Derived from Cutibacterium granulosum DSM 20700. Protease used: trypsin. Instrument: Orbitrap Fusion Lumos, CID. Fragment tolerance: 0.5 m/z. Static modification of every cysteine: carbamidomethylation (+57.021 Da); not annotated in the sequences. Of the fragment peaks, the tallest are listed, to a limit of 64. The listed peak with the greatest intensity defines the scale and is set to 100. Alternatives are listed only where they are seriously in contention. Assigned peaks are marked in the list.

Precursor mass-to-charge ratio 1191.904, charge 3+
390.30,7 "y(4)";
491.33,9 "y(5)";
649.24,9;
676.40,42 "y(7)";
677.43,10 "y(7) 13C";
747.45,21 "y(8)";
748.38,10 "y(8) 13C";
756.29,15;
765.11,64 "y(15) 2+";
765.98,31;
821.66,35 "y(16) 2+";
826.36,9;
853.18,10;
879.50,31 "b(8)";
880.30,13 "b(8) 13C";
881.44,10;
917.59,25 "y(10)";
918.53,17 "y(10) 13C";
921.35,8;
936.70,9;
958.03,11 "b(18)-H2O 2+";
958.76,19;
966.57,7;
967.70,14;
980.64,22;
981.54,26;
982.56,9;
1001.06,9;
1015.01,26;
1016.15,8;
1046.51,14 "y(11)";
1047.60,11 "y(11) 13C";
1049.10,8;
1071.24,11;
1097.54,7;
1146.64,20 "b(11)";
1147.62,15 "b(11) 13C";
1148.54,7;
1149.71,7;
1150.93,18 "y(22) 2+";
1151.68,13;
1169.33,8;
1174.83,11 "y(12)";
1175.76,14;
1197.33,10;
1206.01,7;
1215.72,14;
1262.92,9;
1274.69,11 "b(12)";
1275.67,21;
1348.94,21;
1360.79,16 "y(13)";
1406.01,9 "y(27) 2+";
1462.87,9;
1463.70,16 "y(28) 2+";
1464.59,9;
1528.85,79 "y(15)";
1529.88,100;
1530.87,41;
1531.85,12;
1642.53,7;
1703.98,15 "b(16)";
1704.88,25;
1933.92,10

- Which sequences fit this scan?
  #1 VVDDGYDDPGIQGMLQQTIPAWQEGLAGQTAGSR	99%

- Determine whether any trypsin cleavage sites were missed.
  There are none.

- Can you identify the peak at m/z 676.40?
  m/z 676.40, ion y(7), the last 7 residues (GQTAGSR), charge 1+.

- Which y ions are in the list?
  y4, y5, y7, y8, y10, y11, y12, y13, y15, y16, y22, y27 and y28.

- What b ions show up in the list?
  b8, b11, b12 and b16.